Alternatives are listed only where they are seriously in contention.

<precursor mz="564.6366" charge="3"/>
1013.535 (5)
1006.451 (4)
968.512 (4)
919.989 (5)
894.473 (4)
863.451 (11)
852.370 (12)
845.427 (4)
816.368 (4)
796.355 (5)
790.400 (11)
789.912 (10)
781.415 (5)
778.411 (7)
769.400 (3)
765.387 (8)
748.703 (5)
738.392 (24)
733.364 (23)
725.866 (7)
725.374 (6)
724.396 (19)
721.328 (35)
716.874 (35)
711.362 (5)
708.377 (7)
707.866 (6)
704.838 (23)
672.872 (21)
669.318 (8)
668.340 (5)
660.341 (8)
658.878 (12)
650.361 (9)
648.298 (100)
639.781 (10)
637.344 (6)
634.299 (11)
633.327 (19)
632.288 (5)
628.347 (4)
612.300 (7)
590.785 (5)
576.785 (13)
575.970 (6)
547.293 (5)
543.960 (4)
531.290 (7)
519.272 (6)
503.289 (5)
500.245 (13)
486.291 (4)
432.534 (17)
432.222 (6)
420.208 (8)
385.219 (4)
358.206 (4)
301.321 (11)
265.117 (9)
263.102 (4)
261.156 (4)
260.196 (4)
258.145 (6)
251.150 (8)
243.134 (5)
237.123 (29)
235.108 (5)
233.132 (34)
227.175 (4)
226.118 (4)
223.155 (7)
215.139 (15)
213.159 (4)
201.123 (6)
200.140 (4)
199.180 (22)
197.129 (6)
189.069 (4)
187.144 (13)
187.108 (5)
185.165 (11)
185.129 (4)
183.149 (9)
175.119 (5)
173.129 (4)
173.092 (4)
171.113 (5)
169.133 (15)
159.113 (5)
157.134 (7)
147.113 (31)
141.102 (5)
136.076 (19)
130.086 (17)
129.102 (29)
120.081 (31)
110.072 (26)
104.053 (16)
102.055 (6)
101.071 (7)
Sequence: LIYRYAFDFAREK (prob. 0.99)
PTMs: none
Molecular formula: C81H118N20O20
Explained intensity: 20%
Backbone bonds with an ion: 6 of 12
Source protein: DCN1-like protein 4 (Dcun1d4, Q8CCA0)
Protein positions: 195-207
Protein's organism: Mus musculus
Stretches of unproven order: Y3-F7, A10-E12
Explained peaks: 147.113 y1, 503.289 y4, 650.361 y5, 765.387 y6, 733.364 y11^2, 789.912 y12^2, 227.175 b2, 129.102 y1-H2O, 130.086 y1-NH3, 258.145 y2-H2O, 199.180 a2, 102.055 immonium E, 120.081 immonium F, 136.076 immonium Y

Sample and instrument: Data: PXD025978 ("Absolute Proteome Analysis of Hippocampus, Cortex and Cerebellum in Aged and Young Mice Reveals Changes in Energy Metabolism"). Material from Mus musculus was analysed. Sample conditions: strain: C57BL/10J; extract: SDS lysate, MED FASP LysC and trypsin digest. Digestion of the proteins employed trypsin. MS instrument: Q Exactive HF | fragmentation: HCD.